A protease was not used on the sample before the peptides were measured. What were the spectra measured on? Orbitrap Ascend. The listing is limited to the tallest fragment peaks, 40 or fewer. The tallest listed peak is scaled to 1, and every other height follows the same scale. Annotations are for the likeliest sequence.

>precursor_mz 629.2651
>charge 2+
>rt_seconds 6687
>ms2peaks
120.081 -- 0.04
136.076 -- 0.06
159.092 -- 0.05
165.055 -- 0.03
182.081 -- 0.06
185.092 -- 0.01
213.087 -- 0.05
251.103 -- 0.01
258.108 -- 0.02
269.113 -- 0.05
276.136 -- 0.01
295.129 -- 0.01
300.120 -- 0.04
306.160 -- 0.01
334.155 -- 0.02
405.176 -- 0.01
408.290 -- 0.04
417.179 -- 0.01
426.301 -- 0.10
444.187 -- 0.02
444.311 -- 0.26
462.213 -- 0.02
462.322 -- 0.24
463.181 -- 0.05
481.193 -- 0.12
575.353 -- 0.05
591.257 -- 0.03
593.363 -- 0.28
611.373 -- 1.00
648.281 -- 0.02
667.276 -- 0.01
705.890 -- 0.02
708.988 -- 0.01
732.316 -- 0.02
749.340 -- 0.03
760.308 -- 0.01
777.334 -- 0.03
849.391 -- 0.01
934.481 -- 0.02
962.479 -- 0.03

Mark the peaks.
182.081 = y1 +Y, 269.113 = y2 +S, 481.193 = y4 +PD, 667.276 = y5 +W, 334.155 = b2 +WF, 462.213 = b3 +Q, 591.257 = b4 +E, 777.334 = b5 +W, 251.103 = y2-H2O, 463.181 = y4-H2O, 760.308 = b5-NH3, 306.160 = a2, 749.340 = a5, 120.081 = F immonium, 136.076 = Y immonium, 159.092 = W immonium

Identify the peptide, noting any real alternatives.
WFQEWPDSY (confidence 99%)

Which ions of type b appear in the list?
b2, b3, b4 and b5.

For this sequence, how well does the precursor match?
The computed m/z is 629.2642; the error is therefore +1.4 ppm.

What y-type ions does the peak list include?
y1, y2, y4 and y5.